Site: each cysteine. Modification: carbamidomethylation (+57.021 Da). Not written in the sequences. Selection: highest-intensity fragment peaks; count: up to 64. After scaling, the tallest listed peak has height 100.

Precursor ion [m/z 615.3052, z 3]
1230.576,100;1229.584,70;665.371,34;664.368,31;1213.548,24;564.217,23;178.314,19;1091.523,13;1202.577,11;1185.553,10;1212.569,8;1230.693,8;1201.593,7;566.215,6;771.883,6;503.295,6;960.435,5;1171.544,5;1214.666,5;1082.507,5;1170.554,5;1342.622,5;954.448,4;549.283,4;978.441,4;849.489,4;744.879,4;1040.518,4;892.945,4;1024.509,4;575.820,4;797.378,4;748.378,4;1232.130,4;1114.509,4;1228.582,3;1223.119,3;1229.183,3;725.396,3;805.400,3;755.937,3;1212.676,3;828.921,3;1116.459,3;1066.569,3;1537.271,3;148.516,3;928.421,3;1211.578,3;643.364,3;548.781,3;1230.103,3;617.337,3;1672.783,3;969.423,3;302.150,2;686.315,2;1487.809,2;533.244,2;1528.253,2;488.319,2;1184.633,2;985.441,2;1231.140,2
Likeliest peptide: RTIDNMGKEIPTDAPW, probability 0.90
PTMs: none; Elemental formula: C80H126N22O26S; Precursor error: +0.2 ppm; Intensity explained: 22%; Bond coverage: 8 of 15; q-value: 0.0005; Taxon: Homo sapiens; Measured neutral mass: 1842.894 Da
Peak identities: y2 302.15, y6 686.32, z9 1040.52, z11 1228.58, z12 1342.62, b14++ 771.88, c4 503.30, c5 617.34, c6 748.38, c7 805.40, c13++ 744.88, c15++ 828.92, z11+H 1229.58, z15+H 1672.78

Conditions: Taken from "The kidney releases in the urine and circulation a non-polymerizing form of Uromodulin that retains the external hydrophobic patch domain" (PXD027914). In terms of species, the sample is from Homo sapiens. Sample conditions: method: Orbitrap Fusion Lumos, chymotrypsin digest, EThcD. The digestion used chymotrypsin. Which fragmentation method? EThcD.